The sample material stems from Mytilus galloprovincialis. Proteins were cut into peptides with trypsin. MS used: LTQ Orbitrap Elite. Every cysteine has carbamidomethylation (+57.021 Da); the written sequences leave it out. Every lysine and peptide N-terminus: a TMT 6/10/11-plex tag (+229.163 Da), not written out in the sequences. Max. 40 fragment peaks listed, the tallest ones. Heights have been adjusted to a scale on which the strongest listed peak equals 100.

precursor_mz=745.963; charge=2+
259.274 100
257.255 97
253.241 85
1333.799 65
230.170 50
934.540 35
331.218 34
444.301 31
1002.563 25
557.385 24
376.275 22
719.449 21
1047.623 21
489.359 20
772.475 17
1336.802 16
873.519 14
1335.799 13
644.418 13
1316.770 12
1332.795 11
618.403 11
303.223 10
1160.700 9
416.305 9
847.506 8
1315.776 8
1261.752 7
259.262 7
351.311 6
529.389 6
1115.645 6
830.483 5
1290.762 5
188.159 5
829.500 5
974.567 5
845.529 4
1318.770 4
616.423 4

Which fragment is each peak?
376.275 y1 +K | 489.359 y2 +L | 618.403 y3 +E | 719.449 y4 +T | 847.506 y5 +Q | 934.540 y6 +S | 1047.623 y7 +L | 1160.700 y8 +L | 331.218 b1 +T | 444.301 b2 +L | 557.385 b3 +L | 644.418 b4 +S | 772.475 b5 +Q | 873.519 b6 +T | 1002.563 b7 +E | 1115.645 b8 +L | 829.500 y5-H2O | 830.483 y5-NH3 | 303.223 a1 | 416.305 a2 | 529.389 a3 | 616.423 a4 | 845.529 a6 | 974.567 a7 | 230.170 whole tag

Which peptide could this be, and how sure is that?
TLLSQTELK
Confidence in the match: 99%
Competing matches: -

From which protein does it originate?
Spectrin alpha (MGAL_10B045158, A0A8B6D810), residues 665 to 673.